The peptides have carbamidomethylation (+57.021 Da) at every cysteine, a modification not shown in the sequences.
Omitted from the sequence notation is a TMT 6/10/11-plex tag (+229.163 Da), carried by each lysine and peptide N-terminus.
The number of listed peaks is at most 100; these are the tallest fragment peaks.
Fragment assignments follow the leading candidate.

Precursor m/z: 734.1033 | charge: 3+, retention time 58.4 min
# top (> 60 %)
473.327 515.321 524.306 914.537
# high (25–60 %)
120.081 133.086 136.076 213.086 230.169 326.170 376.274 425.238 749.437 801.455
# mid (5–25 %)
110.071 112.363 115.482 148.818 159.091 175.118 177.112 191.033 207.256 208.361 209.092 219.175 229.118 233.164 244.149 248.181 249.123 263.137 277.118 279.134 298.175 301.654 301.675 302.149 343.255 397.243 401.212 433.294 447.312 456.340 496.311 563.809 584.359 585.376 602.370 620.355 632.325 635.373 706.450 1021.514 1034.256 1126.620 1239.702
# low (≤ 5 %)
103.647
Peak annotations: y1+ +K 376.274, y2+ +P 473.327, y3+ +E 602.370, y4+ +F 749.437, b1+ +L 343.255, b2+ +I 456.340, b3+ +E 585.376, b5+ +TD 801.455, b6+ +I 914.537, b8+ +PD 1126.620, b9+ +L 1239.702, y3-H2O+ 584.359, y9-NH3++ 635.373, DIP internal 326.170, PDLV internal 425.238, immonium F 120.081, cleaved tag 230.169
Best match: LIETDIPDLVIFEPK - firm
Modifications: only the fixed ones
Theoretical neutral mass: 2199.2808 Da
Matched intensity: 48%
Taxon: Oceanidesulfovibrio marinus
Residues the ladder does not order: T4-D5, P7-D8, V10-I11

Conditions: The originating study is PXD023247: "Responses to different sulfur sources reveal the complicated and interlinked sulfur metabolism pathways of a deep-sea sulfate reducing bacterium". The sample material stems from Oceanidesulfovibrio marinus. Sample details: run type: fraction series; strain: CS1; material: cells. enzyme=trypsin. The spectra come from Q Exactive Plus, and fragmentation was by HCD.